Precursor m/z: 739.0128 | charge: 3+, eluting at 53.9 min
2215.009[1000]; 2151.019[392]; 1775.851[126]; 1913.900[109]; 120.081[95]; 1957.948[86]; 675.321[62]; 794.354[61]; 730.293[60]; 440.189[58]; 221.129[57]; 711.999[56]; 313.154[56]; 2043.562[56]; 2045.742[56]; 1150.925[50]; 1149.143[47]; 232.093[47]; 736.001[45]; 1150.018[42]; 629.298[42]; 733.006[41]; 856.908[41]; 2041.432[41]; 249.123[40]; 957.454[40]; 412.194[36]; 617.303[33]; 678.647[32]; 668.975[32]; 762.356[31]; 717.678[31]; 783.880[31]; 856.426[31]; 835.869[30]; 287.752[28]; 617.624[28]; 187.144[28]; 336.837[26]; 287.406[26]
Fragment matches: {"y2": 313.154, "y15": 1775.851, "b3": 232.093, "b5": 440.189, "b15++": 794.354, "b16-H2O++": 835.869, "a5": 412.194, "precursor-CH4SO+++": 717.678, "precursor-H2O+++": 733.006, "imm. F": 120.081}
Leading candidate: SSGAHGEEGSARM[Oxidation]WKTLTFF
How sure: 0.85
Alternative assignments: none of these (confidence 0.15)
Chemical formula: C97H143N27O31S
Theoretical neutral mass: 2214.0164 Da
Precursor mass error: +0.1 ppm
Share of listed intensity explained: 18%
Backbone bonds with an ion: 4 of 19
Organism: Homo sapiens
Observed mass: 2214.017 Da
Residues the ladder does not order: S1-G3, A4-H5, G6-K15, T16-T18

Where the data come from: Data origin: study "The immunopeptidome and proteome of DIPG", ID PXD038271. The sample is from Homo sapiens. The peptides were not produced by a protease digestion step.